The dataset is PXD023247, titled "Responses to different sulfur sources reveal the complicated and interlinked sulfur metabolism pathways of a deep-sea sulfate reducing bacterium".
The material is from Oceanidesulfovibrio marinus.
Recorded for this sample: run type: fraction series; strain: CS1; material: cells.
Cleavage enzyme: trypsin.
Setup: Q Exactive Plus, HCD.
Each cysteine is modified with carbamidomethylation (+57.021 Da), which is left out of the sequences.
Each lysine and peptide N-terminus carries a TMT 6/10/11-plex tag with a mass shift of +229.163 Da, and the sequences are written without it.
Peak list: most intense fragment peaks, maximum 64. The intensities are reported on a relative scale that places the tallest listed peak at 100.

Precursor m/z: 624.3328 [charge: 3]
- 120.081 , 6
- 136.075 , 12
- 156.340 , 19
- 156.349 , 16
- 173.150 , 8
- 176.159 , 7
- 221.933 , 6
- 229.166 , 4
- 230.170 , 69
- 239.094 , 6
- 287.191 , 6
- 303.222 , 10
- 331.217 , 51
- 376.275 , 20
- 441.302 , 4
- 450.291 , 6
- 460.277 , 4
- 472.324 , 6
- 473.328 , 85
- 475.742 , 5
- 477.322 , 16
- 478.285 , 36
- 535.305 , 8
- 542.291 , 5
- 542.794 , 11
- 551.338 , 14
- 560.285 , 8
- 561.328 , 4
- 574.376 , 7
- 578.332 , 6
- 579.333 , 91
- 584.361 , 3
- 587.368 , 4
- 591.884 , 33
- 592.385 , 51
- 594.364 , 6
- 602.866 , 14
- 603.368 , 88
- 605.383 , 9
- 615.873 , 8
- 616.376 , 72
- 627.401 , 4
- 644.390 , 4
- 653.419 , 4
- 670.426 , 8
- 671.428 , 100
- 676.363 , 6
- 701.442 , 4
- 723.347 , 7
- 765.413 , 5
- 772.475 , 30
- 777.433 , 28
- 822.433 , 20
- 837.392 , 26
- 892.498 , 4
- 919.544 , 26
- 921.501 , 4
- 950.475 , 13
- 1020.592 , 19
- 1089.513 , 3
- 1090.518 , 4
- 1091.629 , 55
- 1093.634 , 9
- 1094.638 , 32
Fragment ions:
230.17: cleaved tag
331.22: a1
837.39: b6
376.28: y1
822.43: y5
477.32: y2
950.48: b7
136.08: immonium Y
605.38: y3
560.29: b4
723.35: b5
765.41: y4
921.50: y6
587.37: y3-H2O
Candidate: EGGSYNLVGCQTK
Confidence: 99%
Runners-up: none found
Bond coverage: 9 of 12
Precursor neutral mass: 1869.977 Da
Residues the ladder does not order: E1-S4